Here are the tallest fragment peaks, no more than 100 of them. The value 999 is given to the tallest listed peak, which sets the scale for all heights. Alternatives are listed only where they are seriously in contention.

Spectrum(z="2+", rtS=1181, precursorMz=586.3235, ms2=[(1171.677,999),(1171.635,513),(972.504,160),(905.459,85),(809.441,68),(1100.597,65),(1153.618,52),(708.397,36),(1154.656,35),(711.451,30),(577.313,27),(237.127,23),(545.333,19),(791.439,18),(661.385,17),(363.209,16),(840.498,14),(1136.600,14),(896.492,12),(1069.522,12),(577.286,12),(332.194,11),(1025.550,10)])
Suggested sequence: AKYTYGVLEK (99%)
Chemical formula: C55H86N12O16 | Theoretical neutral mass: 1170.6285 Da | Mass error: +3.4 ppm | Share of listed intensity explained: 42% | Bond coverage: 7 of 9 | Observed mass: 1170.632 Da | Residues the ladder does not order: G6-L8
What each peak is: {"363.209": "b3", "545.333": "y5", "577.313": "parent-H2O²⁺", "708.397": "y6", "791.439": "y7-H2O", "809.441": "y7", "896.492": "b8", "972.504": "y8", "1025.550": "b9", "1100.597": "y9", "1171.635": "parent"}

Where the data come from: Cleaved with trypsin. The experiment used timsTOF Pro as its mass spectrometer.